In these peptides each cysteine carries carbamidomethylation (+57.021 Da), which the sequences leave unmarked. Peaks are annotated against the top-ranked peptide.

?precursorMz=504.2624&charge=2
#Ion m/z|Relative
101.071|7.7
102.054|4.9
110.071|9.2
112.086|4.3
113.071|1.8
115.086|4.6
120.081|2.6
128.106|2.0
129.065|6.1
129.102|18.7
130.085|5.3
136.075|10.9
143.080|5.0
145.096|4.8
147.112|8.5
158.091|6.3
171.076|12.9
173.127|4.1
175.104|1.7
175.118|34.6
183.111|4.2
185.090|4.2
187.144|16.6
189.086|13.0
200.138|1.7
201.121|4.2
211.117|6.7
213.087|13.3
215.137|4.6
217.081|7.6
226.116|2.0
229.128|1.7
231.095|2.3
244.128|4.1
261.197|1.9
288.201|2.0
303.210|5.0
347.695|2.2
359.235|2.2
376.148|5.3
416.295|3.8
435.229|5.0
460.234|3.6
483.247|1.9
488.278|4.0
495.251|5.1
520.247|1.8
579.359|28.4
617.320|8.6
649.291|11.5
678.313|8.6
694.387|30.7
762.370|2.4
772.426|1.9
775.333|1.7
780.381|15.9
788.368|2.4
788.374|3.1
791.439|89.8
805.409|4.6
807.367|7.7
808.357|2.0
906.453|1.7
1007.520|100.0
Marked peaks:
imm(R-NH3)	112.086
imm(Y)	136.075
y1-NH3	158.091
y1	175.118
a2	189.086
b2	217.081
y2	303.210
y5 2+	347.695
internal PDY	376.148
y3	416.295
precursor-H2O 2+	495.251
y4	579.359
y5	694.387
y6	791.439
y7	906.453
Rank 1: TDPDYIKR
Reliability: 99%
Calculated monoisotopic mass: 1006.5084 Da
Bond coverage: 7 of 7
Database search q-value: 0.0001
Source protein: Run domain Beclin-1-interacting and cysteine-rich domain-containing protein (RUBCN, Q92622)
Location: 728-735
Species: Homo sapiens

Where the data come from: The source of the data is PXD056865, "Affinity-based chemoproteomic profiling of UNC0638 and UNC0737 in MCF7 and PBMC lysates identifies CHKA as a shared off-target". Species: Homo sapiens. Proteins were digested with trypsin. Acquisition instrument: Q Exactive. Fragments with a clear isotope pattern were recalculated as singly charged ions.